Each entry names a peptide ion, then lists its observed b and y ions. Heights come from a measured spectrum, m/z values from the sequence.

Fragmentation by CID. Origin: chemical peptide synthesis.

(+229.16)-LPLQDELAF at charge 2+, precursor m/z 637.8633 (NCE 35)
[
237.123 (int. 357) y2
343.254 (int. 428) b1
553.391 (int. 143) b3
594.277 (int. 214) y5
681.450 (int. 285) b4
796.477 (int. 71) b5
925.519 (int. 999) b6
932.472 (int. 428) y8
1038.603 (int. 856) b7
1109.640 (int. 214) b8
]

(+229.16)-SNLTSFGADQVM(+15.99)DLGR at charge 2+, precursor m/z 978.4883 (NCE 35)
[
345.224 (int. 571) y3
431.245 (int. 143) b2
544.329 (int. 285) b3
645.377 (int. 285) b4
732.409 (int. 143) b5
834.414 (int. 428) y7
879.477 (int. 285) b6
936.499 (int. 143) b7
949.441 (int. 143) y8
1122.563 (int. 999) b9
1349.690 (int. 285) b11
1412.647 (int. 143) y13
1611.752 (int. 143) b13
]

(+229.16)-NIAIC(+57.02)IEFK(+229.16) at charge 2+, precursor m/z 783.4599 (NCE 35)
[
344.213 (int. 679) b1
376.276 (int. 529) y1
383.239 (int. 10) y4^2+
457.297 (int. 649) b2
519.796 (int. 10) y6^2+
523.344 (int. 889) y2
528.334 (int. 999) b3
555.315 (int. 30) y7^2+
611.857 (int. 30) y8^2+
641.418 (int. 809) b4
652.387 (int. 559) y3
765.471 (int. 859) y4
801.449 (int. 330) b5
914.533 (int. 220) b6
925.501 (int. 889) y5
1038.586 (int. 599) y6
1043.576 (int. 480) b7
1109.623 (int. 869) y7
1190.644 (int. 160) b8
1222.707 (int. 220) y8
]

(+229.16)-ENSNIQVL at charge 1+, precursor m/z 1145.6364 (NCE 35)
[
359.213 (int. 20) b1
473.256 (int. 50) b2
560.288 (int. 50) b3
674.331 (int. 320) b4
787.415 (int. 440) b5
915.473 (int. 879) b6
1014.542 (int. 999) b7
]

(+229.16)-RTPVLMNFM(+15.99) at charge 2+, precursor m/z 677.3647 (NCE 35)
[
313.122 (int. 125) y2
342.224 (int. 31) b4^2+
386.271 (int. 62) b1
398.766 (int. 62) b5^2+
427.165 (int. 94) y3
464.286 (int. 125) b6^2+
487.319 (int. 31) b2
521.307 (int. 468) b7^2+
558.205 (int. 94) y4
584.372 (int. 31) b3
594.842 (int. 999) b8^2+
683.440 (int. 62) b4
796.524 (int. 156) b5
867.410 (int. 94) y7
927.565 (int. 187) b6
1041.608 (int. 219) b7
1188.676 (int. 125) b8
]

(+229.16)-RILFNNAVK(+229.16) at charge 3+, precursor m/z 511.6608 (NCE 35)
[
193.639 (int. 50) b1^2+
238.176 (int. 10) y2^2+
250.181 (int. 20) b2^2+
306.723 (int. 30) b3^2+
376.276 (int. 929) y1
380.258 (int. 50) b4^2+
386.271 (int. 40) b1
387.737 (int. 10) y5^2+
437.279 (int. 340) b5^2+
475.344 (int. 979) y2
494.301 (int. 999) b6^2+
499.355 (int. 40) b2
529.819 (int. 849) b7^2+
546.381 (int. 350) y3
579.353 (int. 390) b8^2+
612.439 (int. 50) b3
660.424 (int. 180) y4
759.508 (int. 80) b4
774.467 (int. 50) y5
873.551 (int. 60) b5
921.536 (int. 20) y6
987.594 (int. 20) b6
1034.620 (int. 10) y7
1058.631 (int. 40) b7
1157.699 (int. 40) b8
]